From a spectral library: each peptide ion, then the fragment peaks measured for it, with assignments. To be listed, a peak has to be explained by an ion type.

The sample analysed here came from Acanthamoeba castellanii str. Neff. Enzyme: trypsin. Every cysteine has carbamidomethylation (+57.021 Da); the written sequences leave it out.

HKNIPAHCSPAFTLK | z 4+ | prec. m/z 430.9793
110.072	48	H immonium
120.081	42	F immonium
129.103	51	y1-H2O
130.087	16	y1-NH3
133.043	6	C(cam) immonium
147.113	27	y1
260.197	19	y2
266.161	8	b2
306.156	6	int PAH
320.161	7	b8^3
361.245	20	y3
362.195	5	b3-H2O
380.205	7	b3
419.240	23	int IPAH
465.293	72	a4
476.262	5	b4-NH3
490.303	9	y4-H2O
493.289	12	b4
508.314	37	y4
579.353	14	y5
614.815	7	y11^2
661.377	5	b6
770.442	13	a7
798.434	34	b7
923.470	6	y8
930.472	14	a8
958.465	17	b8
1017.502	23	a9
1027.490	30	b9-H2O
1045.501	100	b9
1060.511	13	y9
1142.541	6	b10
1213.591	22	b11
Chance of being right: 99%

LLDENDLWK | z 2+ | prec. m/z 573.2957
102.055	22	E immonium
129.102	27	y1-H2O
130.087	5	y1-NH3
147.113	14	y1
159.092	16	W immonium
199.180	58	a2
227.175	13	b2
316.169	2	y2-NH3
333.192	24	y2
446.278	3	y3
474.147	14	int DEND
561.304	2	y4
675.347	6	y5
700.319	2	b6
786.379	2	y6-H2O
804.386	16	y6
902.396	3	y7-NH3
919.416	100	y7
1032.501	36	y8
Chance of being right: 99%

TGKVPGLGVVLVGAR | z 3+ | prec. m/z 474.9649
159.077	6	b2
175.119	26	y1
185.165	18	int VL-CO
197.129	5	int VP
213.160	13	int VL
286.153	8	y3-NH3
303.178	46	y3
325.187	6	int PGLG
355.715	6	b8^2
386.240	12	b4
402.246	89	y4
424.256	8	int PGLGV
515.331	100	y5
540.317	9	b6
614.399	99	y6
692.408	10	b8-H2O
710.420	83	b8
770.491	14	y8
791.472	5	b9-H2O
809.487	71	b9
908.550	14	b10
Chance of being right: 99%

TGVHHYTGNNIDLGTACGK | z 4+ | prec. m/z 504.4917
110.072	8	H immonium
129.103	15	y1-H2O
133.043	5	C(cam) immonium
136.076	7	Y immonium
147.113	5	y1
159.076	4	b2
204.135	7	y2
323.149	3	b9^3
364.165	17	y3
395.206	3	b4
435.202	12	y4
532.255	6	b5
536.249	8	y5
575.264	13	y6-H2O
593.272	34	y6
646.790	7	b12-NH3^2
688.343	4	y7-H2O
695.328	7	b6
706.359	13	y7
796.379	4	b7
803.375	8	y8-H2O
821.383	22	y8
853.391	3	b8
967.441	45	b9
1053.483	9	a10
1064.468	30	b10-NH3
1081.487	100	b10
1309.587	17	b12
Chance of being right: 99%

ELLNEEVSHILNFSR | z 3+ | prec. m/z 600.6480
102.055	10	a1
110.072	10	H immonium
120.081	23	F immonium
175.119	10	y1
201.123	14	int EV-CO
215.139	64	a2
216.098	4	int NE-CO
225.099	5	int SH
225.123	8	b2-H2O
228.134	10	int LN
229.117	8	int EV
243.134	34	b2
244.093	13	int NE
259.092	5	int EE
262.152	4	y2
338.207	5	b3-H2O
356.218	6	b3
357.177	4	int LNE
373.136	12	int NEE
409.219	4	y3
523.263	29	y4
581.293	4	b5-H2O
636.346	53	y5
749.430	47	y6
886.487	46	y7
973.522	100	y8
1072.593	35	y9
1183.626	21	y10-H2O
1201.624	37	y10
1312.663	27	y11-H2O
1427.693	36	y12-NH3
1444.720	77	y12
1540.775	17	y13-NH3
1557.804	54	y13
Chance of being right: 99%